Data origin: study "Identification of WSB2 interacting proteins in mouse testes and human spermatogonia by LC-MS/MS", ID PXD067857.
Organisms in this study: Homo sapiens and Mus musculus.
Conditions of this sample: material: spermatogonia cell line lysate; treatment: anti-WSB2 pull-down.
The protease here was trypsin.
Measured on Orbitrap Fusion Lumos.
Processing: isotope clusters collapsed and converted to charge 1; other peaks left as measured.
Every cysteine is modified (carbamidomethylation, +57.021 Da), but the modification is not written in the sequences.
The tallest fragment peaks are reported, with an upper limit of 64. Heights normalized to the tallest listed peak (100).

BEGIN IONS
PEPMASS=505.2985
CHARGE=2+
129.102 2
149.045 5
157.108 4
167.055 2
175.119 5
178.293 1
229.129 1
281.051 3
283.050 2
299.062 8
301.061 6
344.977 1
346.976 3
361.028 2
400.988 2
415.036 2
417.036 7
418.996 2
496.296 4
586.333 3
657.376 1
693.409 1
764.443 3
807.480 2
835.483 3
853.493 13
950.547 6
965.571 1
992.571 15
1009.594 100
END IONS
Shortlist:
1. RPVAPATAAR (prob. 99%)
PTMs: none; Molecular formula: C43H76N16O12; Error: -0.4 ppm; Bonds covered: 6 of 9; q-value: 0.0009; From protein: Coiled-coil domain-containing protein 71L (CCDC71L, Q8N9Z2); Position in protein: 12-21; Organism: Homo sapiens
Fragment assignments: 1009.594 parent, 853.493 y9, 175.119 y1, 157.108 y1-H2O, 496.296 parent-H2O++, 835.483 b9, 764.443 b8, 586.333 y6, 657.376 y7, 693.409 b7, 229.129 y2-NH3